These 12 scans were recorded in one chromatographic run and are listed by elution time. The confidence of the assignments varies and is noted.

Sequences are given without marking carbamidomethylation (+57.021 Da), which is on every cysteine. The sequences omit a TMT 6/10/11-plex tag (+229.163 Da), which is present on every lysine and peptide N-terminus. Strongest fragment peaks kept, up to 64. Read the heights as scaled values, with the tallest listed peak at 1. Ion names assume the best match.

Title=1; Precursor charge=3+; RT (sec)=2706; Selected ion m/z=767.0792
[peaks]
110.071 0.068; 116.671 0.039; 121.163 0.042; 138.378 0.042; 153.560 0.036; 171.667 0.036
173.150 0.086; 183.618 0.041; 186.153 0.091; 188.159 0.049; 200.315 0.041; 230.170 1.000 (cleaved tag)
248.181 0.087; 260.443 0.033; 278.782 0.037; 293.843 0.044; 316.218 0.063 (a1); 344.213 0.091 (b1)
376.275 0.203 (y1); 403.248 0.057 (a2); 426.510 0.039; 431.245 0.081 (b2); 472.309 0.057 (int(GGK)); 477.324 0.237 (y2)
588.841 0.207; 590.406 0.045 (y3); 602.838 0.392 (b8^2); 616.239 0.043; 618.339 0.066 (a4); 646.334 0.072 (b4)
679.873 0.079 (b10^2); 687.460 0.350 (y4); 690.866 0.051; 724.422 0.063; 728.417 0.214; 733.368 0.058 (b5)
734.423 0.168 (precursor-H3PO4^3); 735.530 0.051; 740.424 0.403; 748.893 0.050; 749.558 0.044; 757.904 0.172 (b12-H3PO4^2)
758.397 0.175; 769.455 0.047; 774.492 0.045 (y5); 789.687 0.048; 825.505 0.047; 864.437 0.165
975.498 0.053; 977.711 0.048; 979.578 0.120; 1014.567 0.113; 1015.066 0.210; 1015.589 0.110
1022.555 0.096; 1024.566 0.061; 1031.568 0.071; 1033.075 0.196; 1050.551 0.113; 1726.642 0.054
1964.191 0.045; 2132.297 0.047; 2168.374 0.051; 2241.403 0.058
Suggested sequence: NSSQSGGKPGS[Phospho]SPITK
Match probability: 0.80
Alternative assignments: NSSQSGGKPGSS[Phospho]PITK [0.20]
Measured neutral mass: 2298.216 Da

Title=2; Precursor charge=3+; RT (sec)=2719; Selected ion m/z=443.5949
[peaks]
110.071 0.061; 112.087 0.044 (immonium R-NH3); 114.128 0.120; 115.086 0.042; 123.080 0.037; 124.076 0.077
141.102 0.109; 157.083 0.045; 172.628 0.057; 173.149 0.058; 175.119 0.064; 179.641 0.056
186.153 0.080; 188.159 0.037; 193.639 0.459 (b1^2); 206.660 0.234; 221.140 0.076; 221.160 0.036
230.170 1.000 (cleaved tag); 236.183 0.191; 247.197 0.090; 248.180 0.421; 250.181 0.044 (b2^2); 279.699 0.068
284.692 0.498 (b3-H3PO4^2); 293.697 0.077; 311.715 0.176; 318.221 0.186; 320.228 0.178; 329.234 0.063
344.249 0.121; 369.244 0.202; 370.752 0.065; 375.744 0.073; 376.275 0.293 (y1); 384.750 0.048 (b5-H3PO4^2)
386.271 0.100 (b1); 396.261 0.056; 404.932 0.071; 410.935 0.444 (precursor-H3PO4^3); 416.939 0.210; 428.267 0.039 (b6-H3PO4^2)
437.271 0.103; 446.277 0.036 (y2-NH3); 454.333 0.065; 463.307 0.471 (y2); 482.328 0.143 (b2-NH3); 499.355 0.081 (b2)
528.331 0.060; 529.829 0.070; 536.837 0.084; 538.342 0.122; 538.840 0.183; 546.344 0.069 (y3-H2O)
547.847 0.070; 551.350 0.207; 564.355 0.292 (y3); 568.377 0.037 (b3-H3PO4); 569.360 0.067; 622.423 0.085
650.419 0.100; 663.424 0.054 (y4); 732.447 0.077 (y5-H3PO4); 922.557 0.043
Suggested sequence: RIS[Phospho]VTSK
Match probability: 0.80
Alternative assignments: RLS[Phospho]VTSK [0.20]
Measured neutral mass: 1327.763 Da

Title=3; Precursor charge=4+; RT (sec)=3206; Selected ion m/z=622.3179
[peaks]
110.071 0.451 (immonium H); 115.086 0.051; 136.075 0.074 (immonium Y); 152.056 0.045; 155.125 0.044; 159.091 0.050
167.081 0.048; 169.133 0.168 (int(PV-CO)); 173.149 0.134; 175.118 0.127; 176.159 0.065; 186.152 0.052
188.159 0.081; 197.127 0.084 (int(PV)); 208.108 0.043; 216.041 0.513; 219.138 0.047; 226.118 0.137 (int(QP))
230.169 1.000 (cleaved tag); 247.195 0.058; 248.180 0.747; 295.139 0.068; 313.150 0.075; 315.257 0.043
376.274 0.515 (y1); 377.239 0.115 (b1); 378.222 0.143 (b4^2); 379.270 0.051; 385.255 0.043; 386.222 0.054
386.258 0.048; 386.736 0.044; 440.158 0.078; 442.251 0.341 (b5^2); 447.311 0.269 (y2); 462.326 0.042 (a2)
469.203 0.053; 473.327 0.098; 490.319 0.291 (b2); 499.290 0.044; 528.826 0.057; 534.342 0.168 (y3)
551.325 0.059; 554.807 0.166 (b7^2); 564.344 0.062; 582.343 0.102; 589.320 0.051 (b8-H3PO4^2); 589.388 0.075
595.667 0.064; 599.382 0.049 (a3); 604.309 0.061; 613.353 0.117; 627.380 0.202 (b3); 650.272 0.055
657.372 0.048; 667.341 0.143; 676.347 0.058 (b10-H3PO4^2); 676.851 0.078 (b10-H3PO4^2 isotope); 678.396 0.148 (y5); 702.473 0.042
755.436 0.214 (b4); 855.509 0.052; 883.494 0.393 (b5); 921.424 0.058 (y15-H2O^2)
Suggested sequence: FIHQQPQS[Phospho]SSPVYGSSAK
Match probability: 0.35
Alternative assignments: FIHQQPQSSS[Phospho]PVYGSSAK [0.30]; FIHQQPQSSSPVY[Phospho]GSSAK [0.25]; FIHQQPQSS[Phospho]SPVYGSSAK [0.10]
Measured neutral mass: 2485.242 Da

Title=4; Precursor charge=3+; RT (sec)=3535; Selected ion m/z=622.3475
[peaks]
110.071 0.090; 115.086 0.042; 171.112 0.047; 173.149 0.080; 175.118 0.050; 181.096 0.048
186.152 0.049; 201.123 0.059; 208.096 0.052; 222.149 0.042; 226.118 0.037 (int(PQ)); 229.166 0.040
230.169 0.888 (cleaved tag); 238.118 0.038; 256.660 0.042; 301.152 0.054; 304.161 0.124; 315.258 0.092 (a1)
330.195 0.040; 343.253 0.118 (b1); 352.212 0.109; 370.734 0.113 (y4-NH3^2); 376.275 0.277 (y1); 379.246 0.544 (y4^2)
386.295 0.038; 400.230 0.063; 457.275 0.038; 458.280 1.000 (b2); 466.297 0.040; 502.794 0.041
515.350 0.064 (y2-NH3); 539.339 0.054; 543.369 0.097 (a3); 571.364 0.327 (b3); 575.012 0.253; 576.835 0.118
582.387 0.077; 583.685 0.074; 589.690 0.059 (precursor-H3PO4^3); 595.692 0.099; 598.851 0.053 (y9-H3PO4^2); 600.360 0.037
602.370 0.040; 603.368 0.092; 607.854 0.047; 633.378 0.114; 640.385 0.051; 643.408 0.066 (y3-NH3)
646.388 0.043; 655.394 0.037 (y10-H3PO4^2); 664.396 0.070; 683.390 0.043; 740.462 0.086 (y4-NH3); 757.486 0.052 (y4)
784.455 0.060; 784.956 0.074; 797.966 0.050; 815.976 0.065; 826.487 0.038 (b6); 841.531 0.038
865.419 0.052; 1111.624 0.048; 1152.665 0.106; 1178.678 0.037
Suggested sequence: LDIPTGTT[Phospho]PQRK
Match probability: 0.70
Alternative assignments: LDIPTGT[Phospho]TPQRK [0.20]; LDIPT[Phospho]GTTPQRK [0.05]
Measured neutral mass: 1864.021 Da

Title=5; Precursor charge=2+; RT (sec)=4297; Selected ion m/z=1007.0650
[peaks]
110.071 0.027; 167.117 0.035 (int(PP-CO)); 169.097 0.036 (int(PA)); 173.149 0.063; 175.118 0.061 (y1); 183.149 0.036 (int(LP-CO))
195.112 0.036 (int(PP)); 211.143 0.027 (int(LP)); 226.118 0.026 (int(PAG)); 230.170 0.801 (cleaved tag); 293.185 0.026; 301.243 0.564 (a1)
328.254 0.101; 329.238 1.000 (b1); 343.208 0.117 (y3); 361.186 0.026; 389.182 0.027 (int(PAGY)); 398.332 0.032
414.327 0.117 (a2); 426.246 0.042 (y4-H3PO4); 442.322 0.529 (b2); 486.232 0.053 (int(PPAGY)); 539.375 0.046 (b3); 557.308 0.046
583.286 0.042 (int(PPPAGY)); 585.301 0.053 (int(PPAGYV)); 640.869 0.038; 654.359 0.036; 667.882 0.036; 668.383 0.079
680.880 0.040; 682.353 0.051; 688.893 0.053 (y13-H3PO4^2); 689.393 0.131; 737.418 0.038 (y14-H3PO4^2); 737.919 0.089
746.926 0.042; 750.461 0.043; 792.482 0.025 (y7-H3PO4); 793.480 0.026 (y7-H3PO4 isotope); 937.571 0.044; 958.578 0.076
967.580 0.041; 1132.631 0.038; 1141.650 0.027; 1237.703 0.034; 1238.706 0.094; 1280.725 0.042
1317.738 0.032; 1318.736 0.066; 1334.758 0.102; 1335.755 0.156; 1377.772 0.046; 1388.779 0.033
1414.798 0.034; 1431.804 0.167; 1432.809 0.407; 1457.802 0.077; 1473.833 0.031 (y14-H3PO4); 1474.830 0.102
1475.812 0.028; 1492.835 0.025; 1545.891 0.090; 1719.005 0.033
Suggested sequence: VLPPPAGYVPIRT[Phospho]PAR
Match probability: 0.90
Mods: phosphorylation on T13
Measured neutral mass: 2012.115 Da
Order taken from the database: P4-T13, P14-A15

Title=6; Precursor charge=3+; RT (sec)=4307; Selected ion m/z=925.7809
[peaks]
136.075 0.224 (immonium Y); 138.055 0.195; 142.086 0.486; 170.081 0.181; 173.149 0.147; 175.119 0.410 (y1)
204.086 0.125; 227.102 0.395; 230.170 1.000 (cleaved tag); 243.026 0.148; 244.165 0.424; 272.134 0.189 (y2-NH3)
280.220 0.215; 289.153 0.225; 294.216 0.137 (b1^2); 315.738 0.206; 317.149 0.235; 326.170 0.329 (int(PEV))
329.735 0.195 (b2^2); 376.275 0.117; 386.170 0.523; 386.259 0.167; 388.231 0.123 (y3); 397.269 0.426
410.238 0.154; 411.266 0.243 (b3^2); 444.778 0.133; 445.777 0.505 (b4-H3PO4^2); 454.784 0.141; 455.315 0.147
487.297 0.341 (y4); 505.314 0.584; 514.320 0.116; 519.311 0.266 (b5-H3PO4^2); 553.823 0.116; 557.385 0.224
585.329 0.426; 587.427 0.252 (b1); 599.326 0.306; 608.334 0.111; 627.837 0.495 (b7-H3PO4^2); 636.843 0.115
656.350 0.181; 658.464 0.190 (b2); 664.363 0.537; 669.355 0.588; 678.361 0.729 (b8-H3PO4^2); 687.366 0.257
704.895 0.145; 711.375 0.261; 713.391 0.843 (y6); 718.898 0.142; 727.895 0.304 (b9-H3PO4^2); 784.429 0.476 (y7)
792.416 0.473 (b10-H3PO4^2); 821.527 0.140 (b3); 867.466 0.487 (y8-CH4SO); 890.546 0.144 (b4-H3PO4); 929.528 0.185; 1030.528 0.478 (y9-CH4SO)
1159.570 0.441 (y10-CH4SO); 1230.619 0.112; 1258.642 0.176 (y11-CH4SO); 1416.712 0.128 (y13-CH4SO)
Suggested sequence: KAYS[Phospho]FCGTVEYM[Oxidation]APEVVNR
Match probability: 0.85
Alternative assignments: KAYSFCGT[Phospho]VEYM[Oxidation]APEVVNR [0.10]
Mods: phosphorylation on S4 and oxidation on M12
Measured neutral mass: 2774.321 Da
Order taken from the database: S4-M12, P14-E15, V17-N18

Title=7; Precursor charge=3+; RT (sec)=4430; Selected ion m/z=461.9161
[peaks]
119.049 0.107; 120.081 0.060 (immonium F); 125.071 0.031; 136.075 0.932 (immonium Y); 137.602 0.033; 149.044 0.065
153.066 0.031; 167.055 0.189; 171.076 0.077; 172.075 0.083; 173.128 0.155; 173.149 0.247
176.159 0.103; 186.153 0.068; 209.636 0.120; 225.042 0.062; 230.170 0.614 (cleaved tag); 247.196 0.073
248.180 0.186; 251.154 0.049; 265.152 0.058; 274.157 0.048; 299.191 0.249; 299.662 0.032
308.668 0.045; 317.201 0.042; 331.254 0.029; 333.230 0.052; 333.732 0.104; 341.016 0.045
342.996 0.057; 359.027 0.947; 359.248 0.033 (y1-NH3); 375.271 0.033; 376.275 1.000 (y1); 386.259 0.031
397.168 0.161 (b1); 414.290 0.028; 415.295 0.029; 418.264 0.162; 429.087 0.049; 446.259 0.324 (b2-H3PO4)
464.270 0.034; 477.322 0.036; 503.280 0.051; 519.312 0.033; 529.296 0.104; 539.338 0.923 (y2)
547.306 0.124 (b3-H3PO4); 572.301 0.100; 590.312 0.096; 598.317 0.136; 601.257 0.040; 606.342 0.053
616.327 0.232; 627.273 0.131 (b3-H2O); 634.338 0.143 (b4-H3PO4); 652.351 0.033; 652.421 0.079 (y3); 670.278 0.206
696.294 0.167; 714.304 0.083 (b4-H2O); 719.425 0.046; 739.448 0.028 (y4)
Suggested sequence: S[Phospho]FTSLYK
Match probability: 0.90
Alternative assignments: SFT[Phospho]SLYK [0.10]
Mods: phosphorylation on S1
Measured neutral mass: 1382.726 Da
Order taken from the database: F2-T3

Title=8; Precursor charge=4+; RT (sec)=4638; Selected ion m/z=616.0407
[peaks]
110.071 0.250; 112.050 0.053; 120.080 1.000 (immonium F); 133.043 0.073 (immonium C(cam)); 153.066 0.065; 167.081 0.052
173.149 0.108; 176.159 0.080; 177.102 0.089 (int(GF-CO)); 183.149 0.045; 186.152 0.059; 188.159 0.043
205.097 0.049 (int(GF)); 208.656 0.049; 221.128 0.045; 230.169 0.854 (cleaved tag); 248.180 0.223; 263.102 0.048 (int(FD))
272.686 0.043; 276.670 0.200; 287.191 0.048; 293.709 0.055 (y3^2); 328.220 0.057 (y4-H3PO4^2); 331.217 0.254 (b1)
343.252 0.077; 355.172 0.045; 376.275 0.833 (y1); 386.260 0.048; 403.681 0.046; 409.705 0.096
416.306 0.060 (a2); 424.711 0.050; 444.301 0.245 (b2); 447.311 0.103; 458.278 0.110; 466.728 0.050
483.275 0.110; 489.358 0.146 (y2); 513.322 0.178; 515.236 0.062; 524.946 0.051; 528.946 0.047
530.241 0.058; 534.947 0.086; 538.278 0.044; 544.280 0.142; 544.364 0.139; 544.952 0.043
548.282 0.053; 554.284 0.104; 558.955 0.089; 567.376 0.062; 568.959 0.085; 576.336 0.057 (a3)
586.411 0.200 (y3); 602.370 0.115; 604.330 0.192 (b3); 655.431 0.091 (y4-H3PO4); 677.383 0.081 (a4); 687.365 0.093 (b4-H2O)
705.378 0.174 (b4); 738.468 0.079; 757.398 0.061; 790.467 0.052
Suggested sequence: TICTFDSSGFESM[Oxidation]S[Phospho]PIK
Match probability: 0.95
Mods: oxidation on M13 and phosphorylation on S14
Measured neutral mass: 2460.134 Da
Order taken from the database: F5-S14

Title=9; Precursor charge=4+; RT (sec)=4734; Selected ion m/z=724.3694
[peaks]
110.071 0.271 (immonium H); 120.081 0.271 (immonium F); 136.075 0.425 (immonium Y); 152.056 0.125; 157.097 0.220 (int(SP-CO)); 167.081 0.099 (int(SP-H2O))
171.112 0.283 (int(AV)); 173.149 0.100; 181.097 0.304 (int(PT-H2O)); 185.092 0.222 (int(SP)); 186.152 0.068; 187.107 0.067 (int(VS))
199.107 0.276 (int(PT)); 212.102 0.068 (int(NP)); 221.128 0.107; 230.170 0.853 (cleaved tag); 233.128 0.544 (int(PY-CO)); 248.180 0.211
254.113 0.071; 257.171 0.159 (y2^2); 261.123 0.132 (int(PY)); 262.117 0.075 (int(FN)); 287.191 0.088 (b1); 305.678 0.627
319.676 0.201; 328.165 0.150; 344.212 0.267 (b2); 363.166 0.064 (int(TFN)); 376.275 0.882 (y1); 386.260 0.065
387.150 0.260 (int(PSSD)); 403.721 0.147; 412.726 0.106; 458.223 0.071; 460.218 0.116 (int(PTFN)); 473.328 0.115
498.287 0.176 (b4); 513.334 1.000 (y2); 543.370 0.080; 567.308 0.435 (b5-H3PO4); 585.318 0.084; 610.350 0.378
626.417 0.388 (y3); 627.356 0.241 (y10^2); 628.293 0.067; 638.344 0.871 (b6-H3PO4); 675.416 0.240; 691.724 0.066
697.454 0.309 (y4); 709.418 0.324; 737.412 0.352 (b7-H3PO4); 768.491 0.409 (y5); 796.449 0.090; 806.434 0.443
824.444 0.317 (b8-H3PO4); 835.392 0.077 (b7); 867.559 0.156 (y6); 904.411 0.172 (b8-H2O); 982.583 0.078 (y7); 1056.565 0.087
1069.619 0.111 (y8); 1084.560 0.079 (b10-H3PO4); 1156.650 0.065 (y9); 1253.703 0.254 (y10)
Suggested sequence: GGPGS[Phospho]AVSPYPTFNPSSDVAALHK
Match probability: 0.99
Mods: phosphorylation on S5
Measured neutral mass: 2893.448 Da
Order taken from the database: P3-G4, S5-V7, S8-N14

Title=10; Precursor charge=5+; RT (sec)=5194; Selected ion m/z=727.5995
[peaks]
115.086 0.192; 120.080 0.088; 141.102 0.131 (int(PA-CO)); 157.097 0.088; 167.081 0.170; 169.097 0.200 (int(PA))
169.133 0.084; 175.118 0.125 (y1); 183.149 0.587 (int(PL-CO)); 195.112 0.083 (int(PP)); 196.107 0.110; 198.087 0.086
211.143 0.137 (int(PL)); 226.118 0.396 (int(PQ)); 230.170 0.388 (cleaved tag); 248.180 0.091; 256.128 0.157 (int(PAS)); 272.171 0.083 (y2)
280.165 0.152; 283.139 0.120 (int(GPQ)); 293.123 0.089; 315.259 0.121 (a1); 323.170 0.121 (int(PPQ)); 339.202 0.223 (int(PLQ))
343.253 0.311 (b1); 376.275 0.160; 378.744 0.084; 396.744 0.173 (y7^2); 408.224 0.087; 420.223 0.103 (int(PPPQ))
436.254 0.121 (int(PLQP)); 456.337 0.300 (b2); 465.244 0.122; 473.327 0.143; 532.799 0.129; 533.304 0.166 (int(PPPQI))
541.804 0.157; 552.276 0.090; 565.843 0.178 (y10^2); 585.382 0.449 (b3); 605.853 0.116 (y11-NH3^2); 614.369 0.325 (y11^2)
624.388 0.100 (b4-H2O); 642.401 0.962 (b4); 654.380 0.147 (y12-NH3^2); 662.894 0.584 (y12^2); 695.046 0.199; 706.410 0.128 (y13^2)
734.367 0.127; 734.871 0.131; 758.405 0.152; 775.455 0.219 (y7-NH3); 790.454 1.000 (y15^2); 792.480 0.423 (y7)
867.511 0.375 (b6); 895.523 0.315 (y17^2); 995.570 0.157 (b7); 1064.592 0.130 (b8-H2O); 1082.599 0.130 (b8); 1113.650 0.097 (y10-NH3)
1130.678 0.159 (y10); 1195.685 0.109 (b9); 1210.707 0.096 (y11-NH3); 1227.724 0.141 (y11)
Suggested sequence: ILEGPQQSLSGS[Phospho]PLQPIPASPPPQIPPGLRPR
Match probability: 0.75
Alternative assignments: ILEGPQQSLS[Phospho]GSPLQPIPASPPPQIPPGLRPR [0.25]
Measured neutral mass: 3632.961 Da

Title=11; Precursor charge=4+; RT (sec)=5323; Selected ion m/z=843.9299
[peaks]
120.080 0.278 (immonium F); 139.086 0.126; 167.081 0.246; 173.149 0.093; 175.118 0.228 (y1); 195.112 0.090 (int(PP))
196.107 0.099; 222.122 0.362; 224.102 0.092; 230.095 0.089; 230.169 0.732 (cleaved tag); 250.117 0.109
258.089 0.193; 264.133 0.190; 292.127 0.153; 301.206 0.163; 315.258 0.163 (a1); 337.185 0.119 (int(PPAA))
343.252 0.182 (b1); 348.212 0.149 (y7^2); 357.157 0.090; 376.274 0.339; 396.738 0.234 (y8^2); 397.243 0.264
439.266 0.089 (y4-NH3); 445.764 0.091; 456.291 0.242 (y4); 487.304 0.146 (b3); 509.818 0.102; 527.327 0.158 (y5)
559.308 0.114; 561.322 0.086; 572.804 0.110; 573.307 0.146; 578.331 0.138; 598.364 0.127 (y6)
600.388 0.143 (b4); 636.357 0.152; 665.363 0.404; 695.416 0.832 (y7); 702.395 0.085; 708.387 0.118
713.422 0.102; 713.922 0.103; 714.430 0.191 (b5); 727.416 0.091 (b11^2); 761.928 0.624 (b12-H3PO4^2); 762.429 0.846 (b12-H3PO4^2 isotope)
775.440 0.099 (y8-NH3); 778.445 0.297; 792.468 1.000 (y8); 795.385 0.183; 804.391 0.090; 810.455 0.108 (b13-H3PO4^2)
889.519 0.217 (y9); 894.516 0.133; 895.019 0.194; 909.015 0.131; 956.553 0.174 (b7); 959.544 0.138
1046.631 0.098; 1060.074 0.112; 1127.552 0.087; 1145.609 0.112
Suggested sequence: LSGINEIPRPFS[Phospho]PPVTSNTS[Phospho]PPPAAPLAR
Match probability: 0.70
Alternative assignments: LSGINEIPRPFS[Phospho]PPVTS[Phospho]NTSPPPAAPLAR [0.10]; LSGINEIPRPFS[Phospho]PPVT[Phospho]SNTSPPPAAPLAR [0.10]; LSGINEIPRPFS[Phospho]PPVTSNT[Phospho]SPPPAAPLAR [0.05]
Measured neutral mass: 3371.690 Da

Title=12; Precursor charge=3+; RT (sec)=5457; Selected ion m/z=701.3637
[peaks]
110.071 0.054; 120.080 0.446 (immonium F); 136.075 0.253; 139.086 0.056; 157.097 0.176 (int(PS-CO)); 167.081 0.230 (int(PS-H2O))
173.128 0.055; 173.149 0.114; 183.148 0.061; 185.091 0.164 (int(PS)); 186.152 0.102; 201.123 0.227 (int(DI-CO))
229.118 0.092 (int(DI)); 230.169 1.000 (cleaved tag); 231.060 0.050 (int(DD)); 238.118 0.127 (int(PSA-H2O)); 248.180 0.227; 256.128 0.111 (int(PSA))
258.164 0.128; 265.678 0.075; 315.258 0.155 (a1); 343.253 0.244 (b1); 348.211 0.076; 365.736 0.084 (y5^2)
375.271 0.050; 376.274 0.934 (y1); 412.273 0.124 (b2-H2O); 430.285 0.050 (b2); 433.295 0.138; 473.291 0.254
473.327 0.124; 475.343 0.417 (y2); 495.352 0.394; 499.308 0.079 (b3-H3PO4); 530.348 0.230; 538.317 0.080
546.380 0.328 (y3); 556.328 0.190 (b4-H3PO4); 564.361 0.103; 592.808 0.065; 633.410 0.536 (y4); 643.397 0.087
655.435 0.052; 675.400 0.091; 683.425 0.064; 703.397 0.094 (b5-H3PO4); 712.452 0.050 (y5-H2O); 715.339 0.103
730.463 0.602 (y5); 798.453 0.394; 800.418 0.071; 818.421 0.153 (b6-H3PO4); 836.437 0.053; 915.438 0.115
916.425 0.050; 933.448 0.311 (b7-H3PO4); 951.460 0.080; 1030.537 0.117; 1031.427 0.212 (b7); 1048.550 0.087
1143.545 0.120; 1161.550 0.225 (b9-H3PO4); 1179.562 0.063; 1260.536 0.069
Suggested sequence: LSS[Phospho]GFDDIDLPSAVK
Match probability: 0.85
Alternative assignments: LS[Phospho]SGFDDIDLPSAVK [0.15]
Mods: phosphorylation on S3
Measured neutral mass: 2101.069 Da
Order taken from the database: S3-D7, I8-L10

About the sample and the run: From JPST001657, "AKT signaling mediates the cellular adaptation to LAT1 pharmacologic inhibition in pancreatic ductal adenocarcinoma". Material from Homo sapiens was analysed. The digestion used trypsin. The instrument in this experiment was Q Exactive.